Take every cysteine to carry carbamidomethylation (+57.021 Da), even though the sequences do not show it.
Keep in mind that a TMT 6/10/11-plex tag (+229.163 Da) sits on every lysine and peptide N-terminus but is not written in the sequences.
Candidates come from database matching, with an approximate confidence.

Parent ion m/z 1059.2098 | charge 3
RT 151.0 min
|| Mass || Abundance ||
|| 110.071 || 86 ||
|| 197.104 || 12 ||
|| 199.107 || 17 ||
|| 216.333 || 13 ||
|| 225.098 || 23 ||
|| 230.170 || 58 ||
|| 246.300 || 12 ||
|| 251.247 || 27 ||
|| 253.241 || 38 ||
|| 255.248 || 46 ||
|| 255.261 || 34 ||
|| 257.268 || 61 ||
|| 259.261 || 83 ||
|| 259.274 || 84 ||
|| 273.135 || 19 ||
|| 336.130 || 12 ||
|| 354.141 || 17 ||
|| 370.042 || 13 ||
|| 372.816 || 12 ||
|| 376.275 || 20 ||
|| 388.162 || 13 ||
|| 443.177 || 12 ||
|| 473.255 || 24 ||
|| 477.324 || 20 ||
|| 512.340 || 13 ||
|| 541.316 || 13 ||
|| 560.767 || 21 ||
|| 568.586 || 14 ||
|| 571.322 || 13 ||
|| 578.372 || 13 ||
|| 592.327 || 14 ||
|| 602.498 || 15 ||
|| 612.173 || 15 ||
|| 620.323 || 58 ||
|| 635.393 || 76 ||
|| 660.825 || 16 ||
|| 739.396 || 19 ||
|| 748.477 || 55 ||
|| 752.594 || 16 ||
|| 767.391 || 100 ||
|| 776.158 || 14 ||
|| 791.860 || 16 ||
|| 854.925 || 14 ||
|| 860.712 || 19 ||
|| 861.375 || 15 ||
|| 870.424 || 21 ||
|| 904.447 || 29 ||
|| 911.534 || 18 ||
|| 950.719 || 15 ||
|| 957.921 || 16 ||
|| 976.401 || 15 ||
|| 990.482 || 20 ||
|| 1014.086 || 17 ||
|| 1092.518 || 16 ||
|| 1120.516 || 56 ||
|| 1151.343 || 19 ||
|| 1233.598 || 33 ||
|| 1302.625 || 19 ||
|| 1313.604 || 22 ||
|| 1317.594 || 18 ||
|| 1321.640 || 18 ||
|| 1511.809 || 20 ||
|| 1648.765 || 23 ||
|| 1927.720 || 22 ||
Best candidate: ENFFHSEISPTFFVESHYIGTTK
Reliability: 0.99
Also possible: none
Modifications: only the fixed ones
Molecular formula: C143[13C]8H217N31[15N]2O42
Cleavages seen: 13 of 22
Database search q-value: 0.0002
Protein: Vitellogenin (MGAL_10B083961, A0A8B6F3S5)
Peak annotations: 110.071: imm. H, 230.170: tag ion, 336.130: internal-HSE-H2O, 354.141: internal-HSE, 376.275: y1, 388.162: internal-SHY, 473.255: b2, 477.324: y2, 560.767: b7²⁺, 578.372: y3, 592.327: a3, 620.323: b3, 635.393: y4, 660.825: b9²⁺, 739.396: a4, 748.477: y5, 767.391: b4, 904.447: b5, 911.534: y6, 1120.516: b7, 1233.598: b8, 1302.625: b9-H2O, 1648.765: b12-NH3

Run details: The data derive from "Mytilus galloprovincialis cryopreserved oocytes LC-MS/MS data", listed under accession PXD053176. The sample derives from Mytilus galloprovincialis. Sample conditions: material: oocytes; multiplexed conditions: seawater control, DMSO 1.5 M, ethylene glycol 1.5 M, each cryoprotectant with flash freezing or monitored slow freezing; fraction: 6. The protease here was trypsin. MS instrument: LTQ Orbitrap Elite.